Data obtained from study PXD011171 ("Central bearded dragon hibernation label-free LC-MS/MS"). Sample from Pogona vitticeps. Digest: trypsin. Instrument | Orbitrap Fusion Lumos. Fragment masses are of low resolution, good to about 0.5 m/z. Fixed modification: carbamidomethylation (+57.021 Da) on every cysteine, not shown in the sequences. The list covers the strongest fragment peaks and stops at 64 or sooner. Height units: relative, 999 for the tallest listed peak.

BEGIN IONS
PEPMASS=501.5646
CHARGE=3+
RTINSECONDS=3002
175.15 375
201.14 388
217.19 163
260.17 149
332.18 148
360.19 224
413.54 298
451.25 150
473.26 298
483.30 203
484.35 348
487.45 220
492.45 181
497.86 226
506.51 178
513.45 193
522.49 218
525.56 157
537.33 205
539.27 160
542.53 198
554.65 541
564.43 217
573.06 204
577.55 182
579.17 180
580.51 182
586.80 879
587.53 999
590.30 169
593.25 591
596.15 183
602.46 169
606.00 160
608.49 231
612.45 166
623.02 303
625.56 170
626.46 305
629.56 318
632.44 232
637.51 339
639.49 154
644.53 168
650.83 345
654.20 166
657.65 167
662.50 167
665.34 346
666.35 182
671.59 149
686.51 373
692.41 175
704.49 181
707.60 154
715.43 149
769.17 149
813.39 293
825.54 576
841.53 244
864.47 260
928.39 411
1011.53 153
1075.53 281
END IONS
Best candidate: MAGAPFDFESM(ox)KR
Est. probability: 99%
Molecular formula: C65H99N17O20S2
Theoretical neutral mass: 1501.6694 Da
Bond coverage: 9 of 12
Source protein: Rab GDP dissociation inhibitor (GDI1, A0A6J0TM46)
Organism: Pogona vitticeps
Annotated peaks: 586.80 = y9++; 928.39 = y7+; 175.15 = y1+; 686.51 = y12++; 650.83 = y11++; 813.39 = y6+; 1075.53 = y8+; 537.33 = y4+; 260.17 = b3+